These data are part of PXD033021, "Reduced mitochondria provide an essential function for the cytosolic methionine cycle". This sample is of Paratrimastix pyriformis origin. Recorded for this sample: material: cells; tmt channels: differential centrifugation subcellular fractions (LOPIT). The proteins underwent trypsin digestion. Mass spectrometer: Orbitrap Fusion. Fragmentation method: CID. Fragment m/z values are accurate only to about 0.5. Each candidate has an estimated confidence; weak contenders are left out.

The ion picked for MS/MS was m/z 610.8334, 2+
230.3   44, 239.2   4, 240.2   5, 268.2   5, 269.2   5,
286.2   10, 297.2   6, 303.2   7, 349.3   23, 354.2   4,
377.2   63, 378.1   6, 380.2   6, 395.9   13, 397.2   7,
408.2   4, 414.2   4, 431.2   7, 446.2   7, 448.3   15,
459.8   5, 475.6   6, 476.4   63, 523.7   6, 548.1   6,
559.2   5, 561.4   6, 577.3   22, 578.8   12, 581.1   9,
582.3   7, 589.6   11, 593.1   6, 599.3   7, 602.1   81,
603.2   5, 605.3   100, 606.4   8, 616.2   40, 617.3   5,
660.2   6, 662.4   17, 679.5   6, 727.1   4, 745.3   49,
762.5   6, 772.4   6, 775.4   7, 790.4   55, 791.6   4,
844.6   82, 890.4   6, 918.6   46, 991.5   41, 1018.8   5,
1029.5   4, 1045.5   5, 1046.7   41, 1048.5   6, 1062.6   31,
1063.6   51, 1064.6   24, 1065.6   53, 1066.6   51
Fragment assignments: 303.2 y2; 431.2 y3; 559.2 y4; 616.2 y5; 745.3 y6; 844.6 y7; 377.2 b1; 476.4 b2; 605.3 b3; 662.4 b4; 790.4 b5; 918.6 b6; 1046.7 b7; 286.2 y2-NH3; 599.3 y5-NH3; 772.4 b5-H2O; 1029.5 b7-NH3; 349.3 a1; 448.3 a2; 577.3 a3; 602.1 precursor-H2O²⁺; 378.1 b1 iso1; 606.4 b3 iso1; 617.3 y5 iso1; 791.6 b5 iso1
Interpretation: [+229.1629]-FVEGQQQR
Certainty: very high, 99%
Mods: a TMT 6/10/11-plex tag on the N-terminus
Chemical formula: C50[13C]4H86N15[15N]O16
Theoretical neutral mass: 1219.6512 Da
Precursor mass error: +0.8 ppm
Intensity explained: 61%
Bond coverage: 7 of 7
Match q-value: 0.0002
Organism: Paratrimastix pyriformis
Neutral mass: 1219.652 Da
Order not fixed by the main ion series: none